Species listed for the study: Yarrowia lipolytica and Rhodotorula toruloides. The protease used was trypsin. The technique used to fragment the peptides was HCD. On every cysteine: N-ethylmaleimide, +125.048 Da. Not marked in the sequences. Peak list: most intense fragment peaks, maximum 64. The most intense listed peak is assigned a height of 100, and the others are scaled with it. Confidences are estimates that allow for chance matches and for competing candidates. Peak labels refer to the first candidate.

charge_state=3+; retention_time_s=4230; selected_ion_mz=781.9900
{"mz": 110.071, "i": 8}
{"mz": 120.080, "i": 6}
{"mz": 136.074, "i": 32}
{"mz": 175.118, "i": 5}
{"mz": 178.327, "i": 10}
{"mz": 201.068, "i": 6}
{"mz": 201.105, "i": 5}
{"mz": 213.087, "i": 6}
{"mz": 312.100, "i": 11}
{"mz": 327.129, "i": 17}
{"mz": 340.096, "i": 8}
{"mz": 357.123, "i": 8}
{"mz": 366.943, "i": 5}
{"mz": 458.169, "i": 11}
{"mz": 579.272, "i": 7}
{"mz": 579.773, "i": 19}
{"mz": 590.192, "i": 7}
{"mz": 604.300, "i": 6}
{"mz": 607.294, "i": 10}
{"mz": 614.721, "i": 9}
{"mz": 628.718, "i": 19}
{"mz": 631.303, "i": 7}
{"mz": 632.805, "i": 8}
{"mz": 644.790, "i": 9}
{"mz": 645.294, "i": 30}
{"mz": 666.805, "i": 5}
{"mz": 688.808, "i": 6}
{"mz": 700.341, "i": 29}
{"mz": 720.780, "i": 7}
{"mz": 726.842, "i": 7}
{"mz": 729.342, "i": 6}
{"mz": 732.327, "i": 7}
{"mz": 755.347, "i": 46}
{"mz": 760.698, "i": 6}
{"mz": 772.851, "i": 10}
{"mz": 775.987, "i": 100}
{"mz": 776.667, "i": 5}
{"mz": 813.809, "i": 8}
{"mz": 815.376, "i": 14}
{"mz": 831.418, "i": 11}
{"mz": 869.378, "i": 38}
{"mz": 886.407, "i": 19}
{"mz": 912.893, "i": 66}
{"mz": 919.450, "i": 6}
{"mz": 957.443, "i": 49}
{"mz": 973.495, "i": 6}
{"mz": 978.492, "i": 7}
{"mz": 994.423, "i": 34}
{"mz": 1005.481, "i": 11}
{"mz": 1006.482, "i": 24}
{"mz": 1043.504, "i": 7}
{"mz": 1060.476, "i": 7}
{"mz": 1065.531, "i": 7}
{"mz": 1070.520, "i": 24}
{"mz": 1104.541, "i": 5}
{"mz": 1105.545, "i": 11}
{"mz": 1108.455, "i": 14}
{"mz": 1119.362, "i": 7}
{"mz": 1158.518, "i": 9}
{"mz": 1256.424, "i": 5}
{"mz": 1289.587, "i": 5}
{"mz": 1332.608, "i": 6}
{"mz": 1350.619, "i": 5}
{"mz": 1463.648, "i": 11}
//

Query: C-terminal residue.
R, that is, arginine.

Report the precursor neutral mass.
The neutral mass is 2342.948 Da, from (m/z − 1.00728) × 3.

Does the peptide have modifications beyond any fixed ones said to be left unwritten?
No modifications to list.

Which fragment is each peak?
175.12: y1, 700.34: y5, 815.38: y6, 886.41: y7, 957.44: y8, 1070.52: y9, 604.30: y10++, 632.81: y11++, 726.84: y13++, 755.35: y14++, 869.38: y15++, 912.89: y16++, 994.42: y17++, 1108.46: y18++, 357.12: b2, 340.10: b2-NH3, 590.19: b4-NH3, 1119.36: b9-H2O, 1256.42: b10-H2O, 628.72: b10-H2O++, 720.78: b12-H2O++, 813.81: b14-H2O++, 775.99: prec-H2O+++, 110.07: immonium H, 136.07: immonium Y

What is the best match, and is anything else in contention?
QCYSCGGMGHLAADCPSIR [confident]

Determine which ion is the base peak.
The signal at m/z 775.987 corresponds to prec-H2O+++, namely the whole peptide after loss of water.

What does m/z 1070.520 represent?
The identity of the m/z 1070.520 peak is y9: the last 9 residues (LAADCPSIR), charge 1+.

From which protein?
RHTO0S02e03840g1_1 (RHTO0S_02e03840g, A0A061AG67, Rhodotorula toruloides), residues 57 to 75; the same sequence is also encoded elsewhere (other genes: 2).

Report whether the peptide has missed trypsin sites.
Missed sites: 0.